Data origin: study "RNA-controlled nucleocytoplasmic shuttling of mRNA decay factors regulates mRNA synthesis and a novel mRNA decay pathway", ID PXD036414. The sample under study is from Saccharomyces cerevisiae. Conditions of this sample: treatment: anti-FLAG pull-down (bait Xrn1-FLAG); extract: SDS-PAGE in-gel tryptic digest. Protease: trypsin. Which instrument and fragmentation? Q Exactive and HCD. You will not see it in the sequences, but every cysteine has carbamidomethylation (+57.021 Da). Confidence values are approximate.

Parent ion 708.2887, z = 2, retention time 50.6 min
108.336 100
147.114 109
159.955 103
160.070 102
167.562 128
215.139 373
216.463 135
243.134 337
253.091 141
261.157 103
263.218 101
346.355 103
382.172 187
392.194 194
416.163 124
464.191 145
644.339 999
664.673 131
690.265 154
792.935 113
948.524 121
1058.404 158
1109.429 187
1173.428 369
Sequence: IEDSDM[Oxidation]STEMNK
ID confidence: good, 85%
Also possible: none found
Modifications: oxidation on M6
Monoisotopic mass: 1414.5592 Da
Error: +2.6 ppm
Cleavages seen: 5 of 11
Taxon: Saccharomyces cerevisiae
Precursor neutral mass: 1414.563 Da
Fragment assignments: y1 = 147.114; a2 = 215.139; b2 = 243.134; y2 = 261.157; y3 = 392.194; y9 = 1058.404; y10 = 1173.428